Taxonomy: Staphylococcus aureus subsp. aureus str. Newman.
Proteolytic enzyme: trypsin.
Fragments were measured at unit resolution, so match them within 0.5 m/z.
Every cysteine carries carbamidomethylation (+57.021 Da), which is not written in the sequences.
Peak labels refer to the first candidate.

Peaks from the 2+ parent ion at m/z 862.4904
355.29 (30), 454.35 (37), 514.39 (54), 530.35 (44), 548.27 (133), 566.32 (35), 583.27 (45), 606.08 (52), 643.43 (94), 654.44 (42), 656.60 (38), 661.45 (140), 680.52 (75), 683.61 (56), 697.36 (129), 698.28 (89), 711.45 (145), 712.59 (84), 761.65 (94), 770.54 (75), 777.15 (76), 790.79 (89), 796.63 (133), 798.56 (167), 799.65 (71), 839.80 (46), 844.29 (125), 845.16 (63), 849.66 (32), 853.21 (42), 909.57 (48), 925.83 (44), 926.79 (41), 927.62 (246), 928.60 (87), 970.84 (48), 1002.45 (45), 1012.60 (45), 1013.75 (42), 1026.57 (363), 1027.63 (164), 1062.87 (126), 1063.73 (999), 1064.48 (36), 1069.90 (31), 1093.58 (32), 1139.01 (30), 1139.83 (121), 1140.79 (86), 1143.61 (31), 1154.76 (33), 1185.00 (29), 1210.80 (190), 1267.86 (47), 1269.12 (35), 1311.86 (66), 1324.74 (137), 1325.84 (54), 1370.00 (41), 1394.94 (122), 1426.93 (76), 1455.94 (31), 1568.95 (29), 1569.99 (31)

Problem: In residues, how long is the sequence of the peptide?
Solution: Length: 15 residues.

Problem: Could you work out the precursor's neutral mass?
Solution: By the relation M = (m/z − 1.00728) × 2, M is 1722.966 Da.

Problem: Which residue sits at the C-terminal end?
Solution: Lysine (K).

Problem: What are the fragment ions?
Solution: 355.29 is y3 +SLK[Label:13C(6)15N(2)]; 1063.73 is y9; 1210.80 is y10 +F; 606.08 is y10^2; 1311.86 is y11 +T; 656.60 is y11^2; 1426.93 is y12 +D; 770.54 is y13^2 +I; 514.39 is b5; 661.45 is b6 +F; 1143.61 is b10; 1370.00 is b12 +LL; 1569.99 is b14 +SL; 761.65 is y13-H2O^2; 643.43 is b6-H2O

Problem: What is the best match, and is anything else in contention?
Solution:
#1 IAIDTFPEQQLLSLK[Label:13C(6)15N(2)], very high, 99%

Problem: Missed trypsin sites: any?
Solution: Missed sites: 0.

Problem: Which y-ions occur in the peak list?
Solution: y3, y9, y10, y11, y12 and y13.

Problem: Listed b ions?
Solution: b5, b6, b10, b12 and b14.